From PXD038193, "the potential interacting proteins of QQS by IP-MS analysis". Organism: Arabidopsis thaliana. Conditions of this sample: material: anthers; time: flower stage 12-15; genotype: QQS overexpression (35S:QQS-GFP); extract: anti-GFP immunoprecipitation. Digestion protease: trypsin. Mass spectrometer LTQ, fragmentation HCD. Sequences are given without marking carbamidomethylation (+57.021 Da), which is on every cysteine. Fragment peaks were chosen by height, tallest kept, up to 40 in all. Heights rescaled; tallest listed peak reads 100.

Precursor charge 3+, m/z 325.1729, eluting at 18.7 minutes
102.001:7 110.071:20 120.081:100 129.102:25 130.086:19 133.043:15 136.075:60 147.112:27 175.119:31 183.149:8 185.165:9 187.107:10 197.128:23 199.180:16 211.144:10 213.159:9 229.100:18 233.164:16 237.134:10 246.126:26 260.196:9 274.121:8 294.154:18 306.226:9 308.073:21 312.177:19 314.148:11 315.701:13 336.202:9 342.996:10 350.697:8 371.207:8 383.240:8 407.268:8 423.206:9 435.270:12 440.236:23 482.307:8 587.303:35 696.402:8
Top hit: CLIFQHR [firm]
Calculated mass: 972.4964 Da
Error: +0.5 ppm
Intensity explained: 44%
Bond coverage: 5 of 6
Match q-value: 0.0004
Observed mass: 972.497 Da
Order not shown by the fragments: C1-L2
Annotation:
| m/z | ion |
|---|---|
| 175.119 | y1 |
| 312.177 | y2 |
| 440.236 | y3 |
| 587.303 | y4 |
| 294.154 | y4^2 |
| 350.697 | y5^2 |
| 274.121 | b2 |
| 423.206 | y3-NH3 |
| 133.043 | a1 |
| 246.126 | a2 |
| 110.071 | H immonium |
| 120.081 | F immonium |